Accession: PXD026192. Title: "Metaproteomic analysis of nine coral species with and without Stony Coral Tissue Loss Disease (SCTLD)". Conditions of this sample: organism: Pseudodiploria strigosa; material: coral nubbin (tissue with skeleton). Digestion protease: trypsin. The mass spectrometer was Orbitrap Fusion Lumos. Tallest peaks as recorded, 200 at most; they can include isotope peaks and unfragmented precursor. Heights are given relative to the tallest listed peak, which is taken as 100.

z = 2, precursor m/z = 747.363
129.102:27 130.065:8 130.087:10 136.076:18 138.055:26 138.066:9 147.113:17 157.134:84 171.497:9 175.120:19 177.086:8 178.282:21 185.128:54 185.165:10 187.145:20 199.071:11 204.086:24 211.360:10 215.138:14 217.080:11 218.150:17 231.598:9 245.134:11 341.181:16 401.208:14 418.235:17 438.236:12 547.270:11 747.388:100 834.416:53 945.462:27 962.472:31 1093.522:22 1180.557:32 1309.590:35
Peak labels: 147.113 -> y1+ | 218.150 -> y2+ | 418.235 -> y4+ | 547.270 -> y5+ | 834.416 -> y8+ | 962.472 -> y9+ | 1093.522 -> y10+ | 1180.557 -> y11+ | 1309.590 -> y12+ | 185.128 -> b2+ | 401.208 -> b4+ | 129.102 -> y1-H2O+ | 130.087 -> y1-NH3+ | 945.462 -> y9-NH3+ | 157.134 -> a2+ | 199.071 -> internal ES-H2O | 217.080 -> internal ES
Proposed peptide: AIESMQSSLEAEAK, confident
Modified residues: none
Chemical formula: C61H104N16O25S
Explained intensity: 58%
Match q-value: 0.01
Order not fixed by the main ion series: A1-I2, S7-L9, A11-E12